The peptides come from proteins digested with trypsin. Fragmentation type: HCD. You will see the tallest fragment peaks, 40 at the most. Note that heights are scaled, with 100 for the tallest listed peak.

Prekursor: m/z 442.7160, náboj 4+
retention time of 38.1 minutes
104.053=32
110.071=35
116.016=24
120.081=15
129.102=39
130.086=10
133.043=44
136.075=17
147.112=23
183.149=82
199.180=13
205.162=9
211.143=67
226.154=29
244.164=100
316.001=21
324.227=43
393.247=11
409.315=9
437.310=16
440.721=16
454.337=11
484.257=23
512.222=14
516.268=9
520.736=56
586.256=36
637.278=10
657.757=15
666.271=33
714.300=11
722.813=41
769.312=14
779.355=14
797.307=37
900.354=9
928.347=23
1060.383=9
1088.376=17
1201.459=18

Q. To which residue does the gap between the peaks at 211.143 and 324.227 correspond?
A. Spacing 113.084 -> leucine or isoleucine (L/I), residue mass 113.084.

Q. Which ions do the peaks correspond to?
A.
  147.112 y1
  244.164 y2
  440.721 y7^2
  520.736 y8^2
  586.256 y9^2
  666.271 y10^2
  722.813 y11^2
  779.355 y12^2
  211.143 b2
  324.227 b3
  437.310 b4
  129.102 y1-18
  130.086 y1-17
  226.154 y2-18
  512.222 y8-17^2
  657.757 y10-17^2
  714.300 y11-17^2
  183.149 a2
  409.315 a4
  484.257 int. PIIC[+57.0215]
  104.053 Imm-M
  110.071 Imm-H
  133.043 Imm-C(cam)

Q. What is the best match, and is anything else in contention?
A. {"IPIIC[+57.0215]MC[+57.0215]NDRNHPK": "99%"}